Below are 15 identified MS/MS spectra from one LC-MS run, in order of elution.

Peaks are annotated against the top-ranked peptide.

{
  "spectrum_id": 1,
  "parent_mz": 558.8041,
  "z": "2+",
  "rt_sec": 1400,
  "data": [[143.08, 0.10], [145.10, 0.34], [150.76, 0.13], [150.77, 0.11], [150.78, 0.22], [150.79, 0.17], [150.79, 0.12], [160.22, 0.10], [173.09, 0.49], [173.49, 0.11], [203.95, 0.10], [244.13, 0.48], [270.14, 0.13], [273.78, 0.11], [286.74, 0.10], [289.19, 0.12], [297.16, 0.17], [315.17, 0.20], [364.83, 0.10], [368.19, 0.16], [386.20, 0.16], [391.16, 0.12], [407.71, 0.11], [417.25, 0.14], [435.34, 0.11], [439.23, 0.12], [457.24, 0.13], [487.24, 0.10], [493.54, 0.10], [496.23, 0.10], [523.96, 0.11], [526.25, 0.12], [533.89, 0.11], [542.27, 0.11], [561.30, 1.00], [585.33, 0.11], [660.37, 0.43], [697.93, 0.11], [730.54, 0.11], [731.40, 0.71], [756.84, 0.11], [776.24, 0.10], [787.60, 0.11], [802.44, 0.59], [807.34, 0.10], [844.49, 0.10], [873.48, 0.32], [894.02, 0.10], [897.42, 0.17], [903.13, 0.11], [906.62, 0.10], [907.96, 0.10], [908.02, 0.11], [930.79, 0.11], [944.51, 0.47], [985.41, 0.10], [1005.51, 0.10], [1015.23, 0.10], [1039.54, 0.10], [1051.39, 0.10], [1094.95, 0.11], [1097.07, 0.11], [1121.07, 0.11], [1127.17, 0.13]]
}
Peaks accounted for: 289.19 y3, 417.25 y5, 561.30 y7, 660.37 y8, 731.40 y9, 802.44 y10, 873.48 y11, 944.51 y12, 173.09 b2, 244.13 b3, 315.17 b4, 386.20 b5, 457.24 b6, 297.16 b4-H2O, 368.19 b5-H2O, 439.23 b6-H2O, 145.10 a2, 143.08 internal AA
Candidate peptides:
* TAAAAAVGSGAAAK [90%]
Modified residues: none
Formula: C46H81N15O17

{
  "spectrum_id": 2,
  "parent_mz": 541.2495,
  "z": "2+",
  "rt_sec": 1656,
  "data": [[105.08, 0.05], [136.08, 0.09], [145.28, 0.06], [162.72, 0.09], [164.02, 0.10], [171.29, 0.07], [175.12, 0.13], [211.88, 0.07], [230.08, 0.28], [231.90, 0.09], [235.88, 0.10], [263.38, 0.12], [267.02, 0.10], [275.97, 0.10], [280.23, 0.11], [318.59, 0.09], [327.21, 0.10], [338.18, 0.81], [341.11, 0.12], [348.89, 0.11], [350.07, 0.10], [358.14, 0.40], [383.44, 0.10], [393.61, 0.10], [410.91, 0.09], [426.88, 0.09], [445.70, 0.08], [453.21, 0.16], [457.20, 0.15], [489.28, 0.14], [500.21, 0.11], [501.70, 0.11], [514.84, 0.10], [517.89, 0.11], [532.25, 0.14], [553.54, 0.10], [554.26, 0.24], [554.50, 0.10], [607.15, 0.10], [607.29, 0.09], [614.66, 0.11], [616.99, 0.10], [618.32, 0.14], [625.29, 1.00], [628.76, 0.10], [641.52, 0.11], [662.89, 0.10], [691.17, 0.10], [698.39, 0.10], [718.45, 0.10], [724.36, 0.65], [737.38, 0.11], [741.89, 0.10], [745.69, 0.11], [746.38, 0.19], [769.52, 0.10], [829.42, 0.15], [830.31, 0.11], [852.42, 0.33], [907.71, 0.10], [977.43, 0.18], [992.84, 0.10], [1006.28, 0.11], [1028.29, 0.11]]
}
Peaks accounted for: 175.12 y1, 338.18 y2, 453.21 y3, 554.26 y4, 625.29 y5, 724.36 y6, 852.42 y7, 230.08 b2, 358.14 b3, 457.20 b4, 607.29 y5-H2O, 341.11 b3-NH3, 532.25 parent-H2O++, 136.08 imm Y
Candidate peptides:
* NDQVATDYR [99%]
Modified residues: none
Formula: C44H68N14O18
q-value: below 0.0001

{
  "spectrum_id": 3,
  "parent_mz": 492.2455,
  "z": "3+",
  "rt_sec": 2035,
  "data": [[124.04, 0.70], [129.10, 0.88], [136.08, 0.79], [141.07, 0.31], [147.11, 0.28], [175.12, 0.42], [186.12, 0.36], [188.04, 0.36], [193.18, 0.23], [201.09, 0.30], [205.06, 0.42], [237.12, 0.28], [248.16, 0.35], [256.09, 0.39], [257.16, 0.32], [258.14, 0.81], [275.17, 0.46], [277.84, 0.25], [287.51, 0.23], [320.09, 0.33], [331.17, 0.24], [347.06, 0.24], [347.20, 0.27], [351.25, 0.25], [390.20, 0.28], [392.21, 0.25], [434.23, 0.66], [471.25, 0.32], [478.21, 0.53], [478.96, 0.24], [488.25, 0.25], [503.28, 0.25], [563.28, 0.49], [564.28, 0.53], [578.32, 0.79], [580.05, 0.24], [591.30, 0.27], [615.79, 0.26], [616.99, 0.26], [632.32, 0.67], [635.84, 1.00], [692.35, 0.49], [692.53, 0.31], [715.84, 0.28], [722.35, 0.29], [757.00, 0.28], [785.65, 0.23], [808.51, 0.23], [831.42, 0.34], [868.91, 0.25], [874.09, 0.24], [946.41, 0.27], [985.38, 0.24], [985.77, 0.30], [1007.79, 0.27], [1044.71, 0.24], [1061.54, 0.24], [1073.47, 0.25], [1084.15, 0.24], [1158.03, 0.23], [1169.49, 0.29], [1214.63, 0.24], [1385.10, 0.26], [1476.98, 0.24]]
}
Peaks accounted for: 147.11 y1, 275.17 y2, 390.20 y3, 503.28 y4, 632.32 y5, 831.42 y7, 578.32 y10++, 635.84 y11++, 205.06 b2, 320.09 b3, 129.10 y1-H2O, 257.16 y2-H2O, 258.14 y2-NH3, 141.07 b2-CH4SO, 256.09 b3-CH4SO, 478.21 b9-NH3++
Candidate peptides:
* GM(ox)DPVKQAEIDQK [99%]
Modified residues: oxidation on M2
Formula: C61H103N17O23S
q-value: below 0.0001

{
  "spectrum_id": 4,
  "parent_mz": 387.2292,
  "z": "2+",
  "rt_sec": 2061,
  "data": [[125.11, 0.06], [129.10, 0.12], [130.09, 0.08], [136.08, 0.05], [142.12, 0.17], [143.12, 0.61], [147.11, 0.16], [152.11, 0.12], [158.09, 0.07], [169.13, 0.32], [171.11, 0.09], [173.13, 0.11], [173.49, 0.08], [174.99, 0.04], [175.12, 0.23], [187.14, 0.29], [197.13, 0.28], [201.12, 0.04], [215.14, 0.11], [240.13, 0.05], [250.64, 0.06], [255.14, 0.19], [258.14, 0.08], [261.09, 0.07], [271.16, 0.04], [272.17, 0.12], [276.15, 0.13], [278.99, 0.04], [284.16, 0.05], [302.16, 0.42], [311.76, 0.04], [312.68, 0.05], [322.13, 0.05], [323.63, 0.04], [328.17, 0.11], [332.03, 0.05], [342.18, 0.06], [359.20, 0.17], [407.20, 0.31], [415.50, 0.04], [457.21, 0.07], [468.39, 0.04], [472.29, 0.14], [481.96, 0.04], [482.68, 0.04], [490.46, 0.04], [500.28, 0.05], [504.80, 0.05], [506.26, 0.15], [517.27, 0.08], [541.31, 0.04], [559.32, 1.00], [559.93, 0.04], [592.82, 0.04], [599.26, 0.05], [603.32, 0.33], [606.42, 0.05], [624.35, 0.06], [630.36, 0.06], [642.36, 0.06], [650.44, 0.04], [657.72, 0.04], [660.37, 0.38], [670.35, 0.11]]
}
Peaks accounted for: 175.12 y1, 272.17 y2, 359.20 y3, 472.29 y4, 559.32 y5, 660.37 y6, 215.14 b2, 158.09 y1-NH3, 255.14 y2-NH3, 342.18 y3-NH3, 541.31 y5-H2O, 271.16 y5-H2O++, 642.36 y6-H2O, 197.13 b2-H2O, 284.16 b3-H2O, 187.14 a2
Candidate peptides:
* LTSLSPR [99%]
Modified residues: none
Formula: C33H60N10O11
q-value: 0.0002

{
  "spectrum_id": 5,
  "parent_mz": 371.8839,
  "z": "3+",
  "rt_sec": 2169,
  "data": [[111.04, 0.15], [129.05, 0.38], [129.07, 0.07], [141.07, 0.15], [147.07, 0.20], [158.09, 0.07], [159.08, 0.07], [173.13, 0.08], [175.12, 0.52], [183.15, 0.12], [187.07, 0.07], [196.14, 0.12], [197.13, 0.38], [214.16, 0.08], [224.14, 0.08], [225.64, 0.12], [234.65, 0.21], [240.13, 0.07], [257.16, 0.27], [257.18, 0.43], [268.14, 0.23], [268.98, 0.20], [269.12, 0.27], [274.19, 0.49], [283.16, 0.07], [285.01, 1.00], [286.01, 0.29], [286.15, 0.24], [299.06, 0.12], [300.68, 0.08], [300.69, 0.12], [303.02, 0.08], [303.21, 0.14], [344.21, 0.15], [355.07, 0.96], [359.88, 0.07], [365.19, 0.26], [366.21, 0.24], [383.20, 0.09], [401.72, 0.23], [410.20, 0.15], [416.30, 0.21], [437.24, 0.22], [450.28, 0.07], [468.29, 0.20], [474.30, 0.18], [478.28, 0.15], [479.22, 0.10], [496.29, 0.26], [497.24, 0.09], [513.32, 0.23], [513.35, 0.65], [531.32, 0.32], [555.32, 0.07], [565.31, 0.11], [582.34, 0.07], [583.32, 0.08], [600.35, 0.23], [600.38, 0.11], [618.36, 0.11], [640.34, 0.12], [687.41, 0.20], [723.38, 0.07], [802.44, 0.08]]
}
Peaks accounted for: 175.12 y1, 274.19 y2, 474.30 y4, 531.32 y5, 618.36 y6, 286.15 b2, 383.20 b3, 496.29 b4, 583.32 b5, 640.34 b6, 158.09 y1-NH3, 257.16 y2-NH3, 513.32 y5-H2O, 600.35 y6-H2O, 300.68 y6-H2O++, 268.14 b2-H2O, 269.12 b2-NH3, 365.19 b3-H2O, 478.28 b4-H2O, 240.13 b4-NH3++, 565.31 b5-H2O, 283.16 b5-H2O++, 723.38 b7-H2O, 468.29 a4, 555.32 a5, 366.21 parent-NH3+++
Candidate peptides:
* ERPLSGTVVR [99%]
Modified residues: none
Formula: C47H84N16O15
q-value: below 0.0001
Species: Chlamydomonas reinhardtii
Probably co-isolated: QLADSSPLKR, 3+, precursor 372.21. Ions: 303.21 y2, 416.30 y3, 513.35 y4, 600.38 y5, 687.41 y6, 802.44 y7

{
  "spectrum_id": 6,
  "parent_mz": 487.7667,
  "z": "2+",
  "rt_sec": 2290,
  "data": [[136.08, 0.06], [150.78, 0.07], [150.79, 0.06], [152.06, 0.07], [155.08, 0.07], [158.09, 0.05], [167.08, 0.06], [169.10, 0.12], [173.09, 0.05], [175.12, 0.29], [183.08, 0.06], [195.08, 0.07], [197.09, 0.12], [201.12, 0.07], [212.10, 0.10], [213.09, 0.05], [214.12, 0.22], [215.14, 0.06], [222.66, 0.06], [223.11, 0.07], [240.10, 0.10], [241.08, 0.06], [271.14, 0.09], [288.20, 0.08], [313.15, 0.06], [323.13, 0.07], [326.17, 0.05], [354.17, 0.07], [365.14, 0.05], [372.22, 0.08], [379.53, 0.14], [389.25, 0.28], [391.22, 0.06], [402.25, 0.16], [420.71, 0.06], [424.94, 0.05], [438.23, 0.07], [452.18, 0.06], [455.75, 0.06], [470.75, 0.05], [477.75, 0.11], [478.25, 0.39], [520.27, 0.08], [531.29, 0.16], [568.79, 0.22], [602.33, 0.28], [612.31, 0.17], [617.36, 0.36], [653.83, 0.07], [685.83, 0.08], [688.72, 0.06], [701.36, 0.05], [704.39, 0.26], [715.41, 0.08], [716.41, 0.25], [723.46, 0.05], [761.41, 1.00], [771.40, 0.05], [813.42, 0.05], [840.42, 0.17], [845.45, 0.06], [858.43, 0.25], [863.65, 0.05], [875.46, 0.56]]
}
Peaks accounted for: 175.12 y1, 288.20 y2, 389.25 y3, 617.36 y5, 704.39 y6, 761.41 y7, 875.46 y8, 438.23 y8++, 214.12 b2, 271.14 b3, 158.09 y1-NH3, 372.22 y3-NH3, 858.43 y8-NH3, 197.09 b2-NH3, 201.12 internal VT, 215.14 internal TL
Candidate peptides:
* VNGSEVTLR [99%]
Modified residues: none
Formula: C40H71N13O15
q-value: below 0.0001
Species: Chlamydomonas reinhardtii

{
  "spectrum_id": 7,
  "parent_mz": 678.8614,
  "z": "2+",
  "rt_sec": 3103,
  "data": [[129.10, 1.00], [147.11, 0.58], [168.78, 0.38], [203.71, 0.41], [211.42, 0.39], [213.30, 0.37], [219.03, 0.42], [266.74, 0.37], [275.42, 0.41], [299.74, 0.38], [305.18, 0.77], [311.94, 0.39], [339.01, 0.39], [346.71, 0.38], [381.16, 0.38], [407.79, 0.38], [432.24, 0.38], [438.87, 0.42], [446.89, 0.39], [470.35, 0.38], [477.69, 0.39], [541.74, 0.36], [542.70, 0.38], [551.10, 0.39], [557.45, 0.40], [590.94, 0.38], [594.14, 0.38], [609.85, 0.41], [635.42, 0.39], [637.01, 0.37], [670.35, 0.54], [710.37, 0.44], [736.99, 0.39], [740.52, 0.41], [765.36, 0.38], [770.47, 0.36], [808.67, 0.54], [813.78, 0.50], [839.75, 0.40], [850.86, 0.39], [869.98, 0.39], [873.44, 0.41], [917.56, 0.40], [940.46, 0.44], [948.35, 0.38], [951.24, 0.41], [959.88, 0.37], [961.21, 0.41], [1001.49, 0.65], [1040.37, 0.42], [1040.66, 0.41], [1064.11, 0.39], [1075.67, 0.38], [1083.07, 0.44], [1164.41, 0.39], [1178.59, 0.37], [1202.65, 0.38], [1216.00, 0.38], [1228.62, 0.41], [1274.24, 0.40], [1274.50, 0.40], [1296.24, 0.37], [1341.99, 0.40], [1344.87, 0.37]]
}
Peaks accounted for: 147.11 y1, 305.18 y3, 710.37 y6, 873.44 y7, 1001.49 y8, 1228.62 y10, 129.10 y1-H2O, 670.35 parent-NH3++
Candidate peptides:
* KNLQYYEISAK [90%]
Modified residues: none
Formula: C62H97N15O19
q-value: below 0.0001
Species: Chlamydomonas reinhardtii

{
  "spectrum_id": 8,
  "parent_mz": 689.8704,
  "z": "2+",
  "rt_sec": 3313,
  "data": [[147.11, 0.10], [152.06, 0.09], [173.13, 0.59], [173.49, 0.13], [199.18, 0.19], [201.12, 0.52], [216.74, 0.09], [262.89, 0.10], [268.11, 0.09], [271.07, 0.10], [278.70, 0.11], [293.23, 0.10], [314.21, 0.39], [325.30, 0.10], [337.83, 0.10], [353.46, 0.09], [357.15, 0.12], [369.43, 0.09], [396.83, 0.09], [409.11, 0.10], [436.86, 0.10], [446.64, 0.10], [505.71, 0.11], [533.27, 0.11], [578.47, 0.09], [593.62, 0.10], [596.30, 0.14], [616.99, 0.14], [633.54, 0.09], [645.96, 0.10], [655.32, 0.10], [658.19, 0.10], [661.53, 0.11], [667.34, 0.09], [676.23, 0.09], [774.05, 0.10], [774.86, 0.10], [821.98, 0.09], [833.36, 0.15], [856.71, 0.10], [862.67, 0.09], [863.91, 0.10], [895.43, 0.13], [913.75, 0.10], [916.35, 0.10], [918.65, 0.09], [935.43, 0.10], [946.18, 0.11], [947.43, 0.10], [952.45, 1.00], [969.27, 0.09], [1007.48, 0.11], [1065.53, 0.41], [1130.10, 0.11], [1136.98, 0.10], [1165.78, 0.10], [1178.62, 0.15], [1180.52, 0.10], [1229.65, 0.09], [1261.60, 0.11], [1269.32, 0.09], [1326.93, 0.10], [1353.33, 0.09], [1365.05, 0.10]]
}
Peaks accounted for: 147.11 y1, 596.30 y6, 667.34 y7, 895.43 y10, 952.45 y11, 1065.53 y12, 533.27 y12++, 1178.62 y13, 201.12 b2, 314.21 b3, 173.13 a2
Candidate peptides:
* TVILGGGNASGYAAK [99%]
Modified residues: none
Formula: C60H99N17O20
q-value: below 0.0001
Species: Chlamydomonas reinhardtii

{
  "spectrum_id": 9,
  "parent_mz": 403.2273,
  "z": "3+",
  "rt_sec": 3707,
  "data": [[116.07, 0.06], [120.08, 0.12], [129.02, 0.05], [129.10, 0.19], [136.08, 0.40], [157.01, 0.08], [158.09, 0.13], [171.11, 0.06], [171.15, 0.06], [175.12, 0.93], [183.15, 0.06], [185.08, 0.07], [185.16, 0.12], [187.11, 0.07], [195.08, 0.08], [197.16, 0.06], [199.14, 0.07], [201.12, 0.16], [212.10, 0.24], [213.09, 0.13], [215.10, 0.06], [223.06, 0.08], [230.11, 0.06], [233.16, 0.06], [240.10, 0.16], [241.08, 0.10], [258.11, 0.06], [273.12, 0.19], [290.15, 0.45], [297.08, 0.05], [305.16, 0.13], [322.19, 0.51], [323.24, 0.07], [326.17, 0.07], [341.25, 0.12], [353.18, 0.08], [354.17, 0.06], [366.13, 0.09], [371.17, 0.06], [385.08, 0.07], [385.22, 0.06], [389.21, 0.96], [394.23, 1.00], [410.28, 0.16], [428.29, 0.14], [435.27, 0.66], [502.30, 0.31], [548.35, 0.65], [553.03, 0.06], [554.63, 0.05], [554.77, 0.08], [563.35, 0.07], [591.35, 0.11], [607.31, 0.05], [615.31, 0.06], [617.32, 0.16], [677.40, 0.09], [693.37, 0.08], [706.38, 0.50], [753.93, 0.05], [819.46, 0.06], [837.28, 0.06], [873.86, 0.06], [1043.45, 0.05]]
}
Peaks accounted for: 175.12 y1, 290.15 y2, 389.21 y3, 502.30 y4, 617.32 y5, 341.25 b3, 428.29 b4, 591.35 b5, 706.38 b6, 819.46 b7, 158.09 y1-NH3, 273.12 y2-NH3, 323.24 b3-H2O, 410.28 b4-H2O, 563.35 a5, 187.11 internal VS, 215.10 internal VD, 366.13 internal SYD, 136.08 imm Y
Candidate peptides:
* KLVSYDIVDR [99%]
Modified residues: none
Formula: C54H90N14O17
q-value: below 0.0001

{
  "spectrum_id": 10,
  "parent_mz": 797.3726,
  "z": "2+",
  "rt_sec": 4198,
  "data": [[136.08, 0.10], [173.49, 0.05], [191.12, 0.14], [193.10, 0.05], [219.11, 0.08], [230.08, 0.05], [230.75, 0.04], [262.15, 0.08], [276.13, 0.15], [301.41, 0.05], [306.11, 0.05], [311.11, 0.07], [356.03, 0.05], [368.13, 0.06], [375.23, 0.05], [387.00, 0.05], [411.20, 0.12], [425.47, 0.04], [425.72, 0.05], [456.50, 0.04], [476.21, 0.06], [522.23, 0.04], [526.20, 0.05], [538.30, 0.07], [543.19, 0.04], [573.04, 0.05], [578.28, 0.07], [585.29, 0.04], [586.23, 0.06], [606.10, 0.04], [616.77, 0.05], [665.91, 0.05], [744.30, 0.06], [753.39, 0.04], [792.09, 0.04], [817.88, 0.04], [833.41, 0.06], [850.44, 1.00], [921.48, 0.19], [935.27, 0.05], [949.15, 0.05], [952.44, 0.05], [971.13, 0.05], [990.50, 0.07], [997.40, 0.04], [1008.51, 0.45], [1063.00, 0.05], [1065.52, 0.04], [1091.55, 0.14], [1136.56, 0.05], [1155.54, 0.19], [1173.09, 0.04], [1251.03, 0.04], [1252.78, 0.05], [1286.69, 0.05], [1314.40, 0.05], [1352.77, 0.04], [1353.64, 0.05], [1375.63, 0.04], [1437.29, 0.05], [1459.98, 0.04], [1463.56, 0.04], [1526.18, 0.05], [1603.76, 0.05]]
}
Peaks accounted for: 262.15 y2, 375.23 y3, 538.30 y4, 753.39 y6, 850.44 y7, 425.72 y7++, 921.48 y8, 1008.51 y9, 1155.54 y10, 578.28 y10++, 1375.63 y12, 219.11 b2, 276.13 b3, 586.23 b5, 744.30 b7, 833.41 y7-NH3, 990.50 y9-H2O, 1091.55 y10-CH4SO, 522.23 b5-CH4SO, 191.12 a2, 306.11 internal M(ox)SA, 311.11 internal YM(ox), 368.13 internal GYM(ox), 476.21 internal PNTY, 136.08 imm Y
Candidate peptides:
* AFGYM(ox)SAPNTYISR [99%]
Modified residues: oxidation on M5
Formula: C71H104N18O22S
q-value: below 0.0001
Species: Chlamydomonas reinhardtii

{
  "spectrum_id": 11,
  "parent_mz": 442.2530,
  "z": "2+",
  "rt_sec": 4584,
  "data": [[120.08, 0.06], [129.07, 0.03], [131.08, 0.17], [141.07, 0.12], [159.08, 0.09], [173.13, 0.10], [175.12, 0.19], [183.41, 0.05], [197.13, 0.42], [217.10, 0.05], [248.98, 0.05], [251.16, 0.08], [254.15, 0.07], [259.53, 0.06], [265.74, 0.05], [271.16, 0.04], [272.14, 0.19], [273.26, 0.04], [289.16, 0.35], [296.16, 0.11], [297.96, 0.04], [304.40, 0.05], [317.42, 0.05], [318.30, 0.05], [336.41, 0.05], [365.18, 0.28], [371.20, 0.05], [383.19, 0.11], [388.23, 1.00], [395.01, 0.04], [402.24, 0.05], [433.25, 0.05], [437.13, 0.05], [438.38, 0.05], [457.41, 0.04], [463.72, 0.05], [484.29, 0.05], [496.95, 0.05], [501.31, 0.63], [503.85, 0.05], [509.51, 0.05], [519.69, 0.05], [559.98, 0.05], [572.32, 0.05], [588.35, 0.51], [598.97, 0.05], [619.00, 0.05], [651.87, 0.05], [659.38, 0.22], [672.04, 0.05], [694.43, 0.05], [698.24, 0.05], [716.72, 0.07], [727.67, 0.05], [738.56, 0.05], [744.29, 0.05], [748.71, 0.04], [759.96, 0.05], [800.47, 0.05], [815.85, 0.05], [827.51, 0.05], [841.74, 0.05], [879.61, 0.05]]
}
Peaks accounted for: 175.12 y1, 289.16 y2, 388.23 y3, 501.31 y4, 251.16 y4++, 588.35 y5, 659.38 y6, 296.16 b3, 383.19 b4, 272.14 y2-NH3, 371.20 y3-NH3, 484.29 y4-NH3, 365.18 b4-H2O, 197.13 a2, 433.25 parent-H2O++, 131.08 internal AS-CO, 141.07 internal AS-H2O, 159.08 internal AS
Candidate peptides:
* (pyro)-QIASLVNR [99%]
Modified residues: cyclisation to pyroglutamate on the N-terminus
Formula: C38H66N12O12
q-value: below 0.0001
Species: Chlamydomonas reinhardtii

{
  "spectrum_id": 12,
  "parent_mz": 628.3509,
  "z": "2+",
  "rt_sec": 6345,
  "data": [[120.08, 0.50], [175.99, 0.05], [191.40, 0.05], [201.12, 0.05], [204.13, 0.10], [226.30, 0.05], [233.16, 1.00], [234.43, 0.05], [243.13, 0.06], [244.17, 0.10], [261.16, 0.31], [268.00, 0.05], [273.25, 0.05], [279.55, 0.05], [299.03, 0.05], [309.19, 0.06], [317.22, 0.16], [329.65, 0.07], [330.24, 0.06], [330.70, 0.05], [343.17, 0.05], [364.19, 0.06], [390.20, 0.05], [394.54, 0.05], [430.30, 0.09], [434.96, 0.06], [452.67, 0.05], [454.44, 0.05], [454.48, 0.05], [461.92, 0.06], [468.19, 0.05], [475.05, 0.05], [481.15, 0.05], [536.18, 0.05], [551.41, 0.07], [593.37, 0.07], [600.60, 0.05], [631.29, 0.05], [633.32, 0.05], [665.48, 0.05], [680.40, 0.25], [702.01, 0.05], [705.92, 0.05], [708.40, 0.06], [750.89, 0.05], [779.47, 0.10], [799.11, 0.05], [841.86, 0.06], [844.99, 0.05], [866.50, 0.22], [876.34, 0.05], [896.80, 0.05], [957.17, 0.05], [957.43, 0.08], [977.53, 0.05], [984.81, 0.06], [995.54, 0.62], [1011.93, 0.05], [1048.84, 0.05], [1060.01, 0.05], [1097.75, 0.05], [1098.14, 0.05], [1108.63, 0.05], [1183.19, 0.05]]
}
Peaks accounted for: 204.13 y2, 317.22 y3, 430.30 y4, 593.37 y5, 680.40 y6, 779.47 y7, 866.50 y8, 995.54 y9, 1108.63 y10, 261.16 b2, 390.20 b3, 977.53 y9-H2O, 233.16 a2, 243.13 internal LE, 364.19 internal SYL, 120.08 imm F
Candidate peptides:
* FLESVSYLLGK [99%]
Modified residues: none
Formula: C60H94N12O17
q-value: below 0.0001
Species: Chlamydomonas reinhardtii

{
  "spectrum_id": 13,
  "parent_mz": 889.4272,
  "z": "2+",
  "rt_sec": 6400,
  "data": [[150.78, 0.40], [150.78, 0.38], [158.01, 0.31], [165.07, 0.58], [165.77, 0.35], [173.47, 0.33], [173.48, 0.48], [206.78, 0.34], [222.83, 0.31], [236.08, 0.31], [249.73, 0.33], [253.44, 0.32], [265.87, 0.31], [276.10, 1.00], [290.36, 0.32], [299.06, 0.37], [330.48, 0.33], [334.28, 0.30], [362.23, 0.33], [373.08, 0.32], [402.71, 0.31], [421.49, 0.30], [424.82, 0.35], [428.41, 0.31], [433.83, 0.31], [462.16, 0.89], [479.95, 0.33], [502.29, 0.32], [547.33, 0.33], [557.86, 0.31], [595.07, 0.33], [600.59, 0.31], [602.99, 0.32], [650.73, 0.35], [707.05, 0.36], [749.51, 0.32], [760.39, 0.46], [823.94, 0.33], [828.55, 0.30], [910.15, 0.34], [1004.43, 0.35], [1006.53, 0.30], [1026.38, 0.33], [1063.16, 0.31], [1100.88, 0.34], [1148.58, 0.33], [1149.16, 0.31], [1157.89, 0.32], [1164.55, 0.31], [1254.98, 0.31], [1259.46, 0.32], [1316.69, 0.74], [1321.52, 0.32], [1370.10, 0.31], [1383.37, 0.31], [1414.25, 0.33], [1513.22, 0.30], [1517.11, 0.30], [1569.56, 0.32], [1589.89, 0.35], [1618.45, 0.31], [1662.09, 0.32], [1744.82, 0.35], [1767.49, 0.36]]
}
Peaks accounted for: 760.39 y6, 1006.53 y8, 1148.58 y10, 1316.69 y12, 276.10 b2, 462.16 b4
Candidate peptides:
* M(ox)QADPAAAFVTFYTTK [90%]
Modified residues: oxidation on M1
Formula: C81H120N18O25S
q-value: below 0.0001
Species: Chlamydomonas reinhardtii

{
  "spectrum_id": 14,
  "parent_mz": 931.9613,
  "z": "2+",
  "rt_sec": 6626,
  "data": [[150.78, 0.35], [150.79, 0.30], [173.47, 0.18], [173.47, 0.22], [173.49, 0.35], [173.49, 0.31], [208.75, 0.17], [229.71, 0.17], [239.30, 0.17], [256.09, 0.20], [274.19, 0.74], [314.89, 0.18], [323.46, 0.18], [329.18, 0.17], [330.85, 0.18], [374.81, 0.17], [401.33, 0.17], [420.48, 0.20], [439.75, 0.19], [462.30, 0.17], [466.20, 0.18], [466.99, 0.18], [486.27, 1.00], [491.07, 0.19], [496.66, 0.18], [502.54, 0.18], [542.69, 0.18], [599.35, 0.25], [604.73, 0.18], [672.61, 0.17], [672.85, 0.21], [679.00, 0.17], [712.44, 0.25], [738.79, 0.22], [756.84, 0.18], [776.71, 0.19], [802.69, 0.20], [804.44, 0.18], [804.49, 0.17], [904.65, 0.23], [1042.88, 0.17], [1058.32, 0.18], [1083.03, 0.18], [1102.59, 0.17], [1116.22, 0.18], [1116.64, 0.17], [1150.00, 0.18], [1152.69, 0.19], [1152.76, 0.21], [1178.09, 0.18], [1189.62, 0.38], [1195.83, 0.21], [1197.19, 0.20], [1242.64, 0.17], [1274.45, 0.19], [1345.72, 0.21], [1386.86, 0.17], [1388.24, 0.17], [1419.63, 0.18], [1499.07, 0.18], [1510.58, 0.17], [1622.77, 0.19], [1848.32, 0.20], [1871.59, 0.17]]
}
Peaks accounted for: 274.19 y2, 486.27 y4, 599.35 y5, 712.44 y6, 1102.59 y9, 1189.62 y10, 1242.64 y11-H2O, 256.09 b3-H2O
Candidate peptides:
* ADSLDTASFQDLLPDVR [90%]
Modified residues: none
Formula: C80H127N21O30
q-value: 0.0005
Species: Chlamydomonas reinhardtii

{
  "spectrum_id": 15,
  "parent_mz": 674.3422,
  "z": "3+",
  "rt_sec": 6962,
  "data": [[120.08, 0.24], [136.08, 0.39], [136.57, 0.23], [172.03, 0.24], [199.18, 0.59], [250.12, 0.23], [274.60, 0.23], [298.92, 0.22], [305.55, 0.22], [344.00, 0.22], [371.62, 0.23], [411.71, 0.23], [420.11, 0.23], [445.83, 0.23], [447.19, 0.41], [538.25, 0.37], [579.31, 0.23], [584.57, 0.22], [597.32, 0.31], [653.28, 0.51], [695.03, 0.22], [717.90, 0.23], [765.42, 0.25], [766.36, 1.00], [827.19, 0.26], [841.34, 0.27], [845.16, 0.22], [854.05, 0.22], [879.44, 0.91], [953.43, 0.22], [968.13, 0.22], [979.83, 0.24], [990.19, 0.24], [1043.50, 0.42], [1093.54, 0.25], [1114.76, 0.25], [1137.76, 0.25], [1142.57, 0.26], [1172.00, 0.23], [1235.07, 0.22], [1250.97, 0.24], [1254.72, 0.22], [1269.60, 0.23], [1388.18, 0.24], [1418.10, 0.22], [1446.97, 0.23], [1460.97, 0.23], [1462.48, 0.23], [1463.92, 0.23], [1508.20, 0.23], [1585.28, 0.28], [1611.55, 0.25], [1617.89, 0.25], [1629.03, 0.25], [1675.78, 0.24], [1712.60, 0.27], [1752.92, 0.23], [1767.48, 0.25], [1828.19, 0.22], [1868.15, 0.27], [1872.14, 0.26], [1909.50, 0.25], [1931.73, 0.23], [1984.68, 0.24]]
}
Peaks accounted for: 538.25 y4, 653.28 y5, 766.36 y6, 879.44 y7, 1093.54 y9, 597.32 b6, 765.42 b8, 1043.50 b10, 1142.57 b11, 579.31 b6-H2O, 199.18 a2, 447.19 internal PAYD, 120.08 imm F, 136.08 imm Y
Candidate peptides:
* LIDPSAPAYDVLLDDFEK [90%]
Modified residues: none
Formula: C93H141N19O31
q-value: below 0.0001
Species: Chlamydomonas reinhardtii

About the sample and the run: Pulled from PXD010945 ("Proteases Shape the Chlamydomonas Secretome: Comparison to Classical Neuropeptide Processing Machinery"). Sample from Chlamydomonas reinhardtii. Conditions of this sample: material: soluble secretome of mating gametes; extract: SDS-PAGE gel slice, tryptic digest. The digestion used trypsin. Run on Orbitrap Fusion.